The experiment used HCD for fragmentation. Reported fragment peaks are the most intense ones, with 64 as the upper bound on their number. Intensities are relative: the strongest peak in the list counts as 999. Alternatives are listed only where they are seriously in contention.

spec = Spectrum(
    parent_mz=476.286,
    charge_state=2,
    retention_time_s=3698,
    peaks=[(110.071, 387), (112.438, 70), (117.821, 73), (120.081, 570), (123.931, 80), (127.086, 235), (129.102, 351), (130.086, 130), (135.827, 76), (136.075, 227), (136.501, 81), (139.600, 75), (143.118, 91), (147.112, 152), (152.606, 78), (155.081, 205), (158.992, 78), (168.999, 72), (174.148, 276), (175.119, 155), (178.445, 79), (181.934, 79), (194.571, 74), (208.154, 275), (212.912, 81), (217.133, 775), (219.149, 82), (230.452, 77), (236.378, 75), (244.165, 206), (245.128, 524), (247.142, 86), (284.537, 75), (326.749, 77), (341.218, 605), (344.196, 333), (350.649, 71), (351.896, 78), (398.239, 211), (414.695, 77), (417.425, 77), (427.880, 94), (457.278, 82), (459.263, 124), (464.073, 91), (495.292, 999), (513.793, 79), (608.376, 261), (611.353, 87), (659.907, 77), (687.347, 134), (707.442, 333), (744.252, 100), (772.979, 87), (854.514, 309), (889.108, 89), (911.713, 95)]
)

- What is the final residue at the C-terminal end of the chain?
  Lysine, i.e. K.

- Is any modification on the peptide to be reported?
  None.

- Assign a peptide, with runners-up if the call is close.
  {"PFVLPGPPK": 0.99}

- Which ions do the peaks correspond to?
  495.29 = y5, 217.13 = a2, 341.22 = y3, 120.08 = immonium F, 245.13 = b2, 129.10 = y1-H2O, 344.20 = b3, 707.44 = y7, 854.51 = y8, 608.38 = y6, 127.09 = internal PG-CO, 398.24 = y4, 244.17 = y2, 155.08 = internal PG, 147.11 = y1, 130.09 = y1-NH3, 611.35 = b6, 247.14 = internal FV, 219.15 = internal FV-CO, 457.28 = b4

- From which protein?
  Titin (TTN, Q8WZ42), residues 24742 to 24750.

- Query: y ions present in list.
  y1, y2, y3, y4, y5, y6, y7 and y8.

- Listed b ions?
  b2, b3, b4 and b6.